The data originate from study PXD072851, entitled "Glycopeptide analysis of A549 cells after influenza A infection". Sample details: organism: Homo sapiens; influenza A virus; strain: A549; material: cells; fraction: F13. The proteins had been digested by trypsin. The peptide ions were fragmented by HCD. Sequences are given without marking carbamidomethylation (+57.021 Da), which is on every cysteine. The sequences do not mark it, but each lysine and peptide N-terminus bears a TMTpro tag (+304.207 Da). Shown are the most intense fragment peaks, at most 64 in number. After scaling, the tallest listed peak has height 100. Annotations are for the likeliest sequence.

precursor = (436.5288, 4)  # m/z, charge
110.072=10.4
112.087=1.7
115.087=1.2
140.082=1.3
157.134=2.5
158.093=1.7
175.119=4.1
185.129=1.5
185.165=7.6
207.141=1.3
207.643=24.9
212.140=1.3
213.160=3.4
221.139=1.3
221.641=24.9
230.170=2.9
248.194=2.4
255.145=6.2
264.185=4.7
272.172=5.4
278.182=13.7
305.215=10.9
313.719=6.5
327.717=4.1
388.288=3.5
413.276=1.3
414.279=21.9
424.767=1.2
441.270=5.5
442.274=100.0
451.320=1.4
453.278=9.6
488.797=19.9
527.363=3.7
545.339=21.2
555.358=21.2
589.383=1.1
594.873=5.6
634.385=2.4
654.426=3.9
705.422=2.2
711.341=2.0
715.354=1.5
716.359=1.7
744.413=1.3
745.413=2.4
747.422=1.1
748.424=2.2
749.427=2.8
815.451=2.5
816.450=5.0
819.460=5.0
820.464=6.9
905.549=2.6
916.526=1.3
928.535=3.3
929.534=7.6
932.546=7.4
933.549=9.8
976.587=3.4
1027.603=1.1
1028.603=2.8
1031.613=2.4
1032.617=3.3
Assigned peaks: 175.119 y1 +R, 272.172 y2 +P, 424.767 y5²⁺ +GSK, 905.549 y6 +G, 453.278 y6²⁺, 976.587 y7 +A, 488.797 y7²⁺, 545.339 y8²⁺ +L, 594.873 y9²⁺ +V, 442.274 b1 +H, 221.641 b1²⁺, 555.358 b2 +L, 278.182 b2²⁺, 654.426 b3 +V, 327.717 b3²⁺, 158.093 y1-NH3, 255.145 y2-NH3, 414.279 a1, 527.363 a2, 157.134 internal-LA-CO, 185.129 internal-LA, 185.165 internal-LV-CO, 213.160 internal-LV, 634.385 internal-GGSK, 110.072 Imm-H, 112.087 Imm-R-NH3, 305.215 whole tag
Possible sequences:
1. HLVLAGGSKPR - 99%
PTMs: only the fixed ones
Chemical formula: C66[13C]14H137N19[15N]4O19
Precursor mass error: +2.8 ppm
Cleavages seen: 8 of 10
Protein match: Transcription elongation factor SPT5 (SUPT5H, O00267)
Species: Homo sapiens
Neutral mass: 1742.086 Da
Order taken from the database: G7-K9